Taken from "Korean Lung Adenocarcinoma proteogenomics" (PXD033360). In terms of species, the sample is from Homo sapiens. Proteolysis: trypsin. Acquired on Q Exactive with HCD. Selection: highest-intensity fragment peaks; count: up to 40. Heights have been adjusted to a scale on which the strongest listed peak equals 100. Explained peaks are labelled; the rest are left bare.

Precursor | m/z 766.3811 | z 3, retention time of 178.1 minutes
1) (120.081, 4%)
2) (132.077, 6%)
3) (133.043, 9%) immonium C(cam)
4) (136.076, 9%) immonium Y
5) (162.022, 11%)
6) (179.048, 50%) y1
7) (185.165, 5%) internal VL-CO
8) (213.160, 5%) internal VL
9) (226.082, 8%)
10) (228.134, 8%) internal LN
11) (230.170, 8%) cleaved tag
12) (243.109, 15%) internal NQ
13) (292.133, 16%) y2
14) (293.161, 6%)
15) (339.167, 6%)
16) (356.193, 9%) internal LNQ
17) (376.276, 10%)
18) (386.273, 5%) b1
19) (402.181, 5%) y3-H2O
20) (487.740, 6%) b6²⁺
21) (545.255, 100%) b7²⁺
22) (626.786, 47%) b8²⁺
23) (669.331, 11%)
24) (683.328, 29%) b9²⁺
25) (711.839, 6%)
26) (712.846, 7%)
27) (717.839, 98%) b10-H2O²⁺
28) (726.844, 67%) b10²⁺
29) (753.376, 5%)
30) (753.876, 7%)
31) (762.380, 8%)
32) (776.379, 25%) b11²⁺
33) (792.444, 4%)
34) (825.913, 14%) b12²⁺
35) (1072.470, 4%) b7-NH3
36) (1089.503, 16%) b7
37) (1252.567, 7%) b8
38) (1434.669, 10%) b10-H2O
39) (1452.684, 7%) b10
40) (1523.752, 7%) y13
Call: (+229.16)-RMPC(+57.02)AEDYLSVVLNQLC(+57.02)
ID confidence: strong
Modifications: a TMT 6/10/11-plex tag on the N-terminus, carbamidomethylation on C4 and carbamidomethylation on C17
Molecular formula: C95[13C]4H162N25[15N]O30S3
Mass error: -0.1 ppm
Explained intensity: 86%
From protein: Albumin (ALB, P02768)
Protein positions: 469-485
Specificity: one end was not made by the enzyme